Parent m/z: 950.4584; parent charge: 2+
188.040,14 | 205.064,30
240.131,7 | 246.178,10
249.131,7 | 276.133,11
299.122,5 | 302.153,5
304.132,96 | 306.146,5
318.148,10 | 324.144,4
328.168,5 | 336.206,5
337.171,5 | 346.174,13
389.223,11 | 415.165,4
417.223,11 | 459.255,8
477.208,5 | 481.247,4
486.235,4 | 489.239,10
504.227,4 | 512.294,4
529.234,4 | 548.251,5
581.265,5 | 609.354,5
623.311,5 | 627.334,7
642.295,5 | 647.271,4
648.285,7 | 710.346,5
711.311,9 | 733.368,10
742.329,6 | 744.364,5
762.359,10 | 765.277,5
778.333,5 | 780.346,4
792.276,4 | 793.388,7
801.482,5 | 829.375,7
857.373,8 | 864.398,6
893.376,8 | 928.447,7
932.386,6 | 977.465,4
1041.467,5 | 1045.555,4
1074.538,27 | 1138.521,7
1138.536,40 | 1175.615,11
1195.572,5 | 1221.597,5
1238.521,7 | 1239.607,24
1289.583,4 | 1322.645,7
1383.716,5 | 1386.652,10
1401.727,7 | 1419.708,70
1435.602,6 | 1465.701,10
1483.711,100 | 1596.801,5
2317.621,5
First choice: GM[+15.9949]VLPFTPLAM[+15.9949]SFDDVK [confident]
PTMs: oxidation on M2 and oxidation on M11
Molecular formula: C86H134N18O26S2
Calculated mass: 1898.9158 Da
Precursor error: -7.1 ppm
Explained intensity: 50%
Backbone bonds with an ion: 10 of 16
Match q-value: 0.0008
Precursor neutral mass: 1898.902 Da
Order taken from the database: G1-M2, P8-A10, F13-D15, V16-K17
Fragment ions: 205.064 b2; 246.178 y2; 276.133 a3; 304.132 b3; 328.168 PFT-H2O internal; 346.174 PFT internal; 389.223 a4; 417.223 b4; 623.311 y5; 710.346 y6; 733.368 y13-H2O 2+; 744.364 b7-H2O; 857.373 y7; 1138.536 y10; 1221.597 y11-H2O; 1239.607 y11; 1386.652 y12; 1465.701 y13-H2O; 1483.711 y13; 1596.801 y14

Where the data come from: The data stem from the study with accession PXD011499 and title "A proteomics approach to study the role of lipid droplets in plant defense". The origin of the sample is Arabidopsis thaliana. Leaves ground in sucrose buffer, filtered, lipid droplets floated by two ultracentrifugations at 100,000 g and concentrated; proteins digested and analysed by LC-MS/MS on a TripleTOF 5600. The sample: material: leaf lipid droplets. enzyme=trypsin. Analysis was carried out on TripleTOF 5600.